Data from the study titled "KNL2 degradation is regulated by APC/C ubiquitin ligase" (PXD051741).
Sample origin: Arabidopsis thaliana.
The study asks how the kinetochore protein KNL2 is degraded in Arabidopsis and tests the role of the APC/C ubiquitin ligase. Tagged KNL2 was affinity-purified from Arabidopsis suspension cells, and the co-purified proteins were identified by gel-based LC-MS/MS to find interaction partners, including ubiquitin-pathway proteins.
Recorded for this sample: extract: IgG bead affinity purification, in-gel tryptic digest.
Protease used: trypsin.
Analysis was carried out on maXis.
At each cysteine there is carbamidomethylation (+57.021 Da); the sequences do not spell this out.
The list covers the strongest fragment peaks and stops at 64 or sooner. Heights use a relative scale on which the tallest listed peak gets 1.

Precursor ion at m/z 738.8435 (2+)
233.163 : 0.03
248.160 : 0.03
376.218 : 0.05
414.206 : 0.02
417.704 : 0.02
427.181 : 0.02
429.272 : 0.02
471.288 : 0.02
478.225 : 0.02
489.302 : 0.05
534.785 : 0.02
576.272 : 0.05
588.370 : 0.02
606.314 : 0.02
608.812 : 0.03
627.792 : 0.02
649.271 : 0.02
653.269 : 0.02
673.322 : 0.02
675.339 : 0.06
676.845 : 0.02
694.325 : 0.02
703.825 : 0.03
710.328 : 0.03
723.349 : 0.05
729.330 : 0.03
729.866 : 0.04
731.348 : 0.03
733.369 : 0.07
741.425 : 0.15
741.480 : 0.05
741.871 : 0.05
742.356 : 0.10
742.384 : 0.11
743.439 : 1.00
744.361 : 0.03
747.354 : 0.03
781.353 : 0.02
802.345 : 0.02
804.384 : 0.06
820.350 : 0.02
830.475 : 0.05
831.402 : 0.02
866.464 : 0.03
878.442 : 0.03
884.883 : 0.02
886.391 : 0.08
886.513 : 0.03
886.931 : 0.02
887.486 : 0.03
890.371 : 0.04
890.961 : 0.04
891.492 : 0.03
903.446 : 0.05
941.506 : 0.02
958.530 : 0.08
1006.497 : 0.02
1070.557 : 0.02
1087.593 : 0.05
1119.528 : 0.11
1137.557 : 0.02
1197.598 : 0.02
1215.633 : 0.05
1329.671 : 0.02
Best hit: DIESEVEVSQEGR
Chance of being right: 90%
PTMs: none
Precursor mass error: -1.0 ppm
Bond coverage: 5 of 12
Measured neutral mass: 1475.672 Da
Order taken from the database: D1-E3, S4-E5, S9-R13
Fragment ions: 576.272: y5; 675.339: y6; 804.384: y7; 903.446: y8; 1119.528: y10; 802.345: b7; 427.181: b4-H2O
Another precursor seems to contribute: FLEQQNQVLQTK (2+), giving 248.160: y2; 376.218: y3; 489.302: y4; 588.370: y5; 830.475: y7; 958.530: y8; 1215.633: y10; 1329.671: b11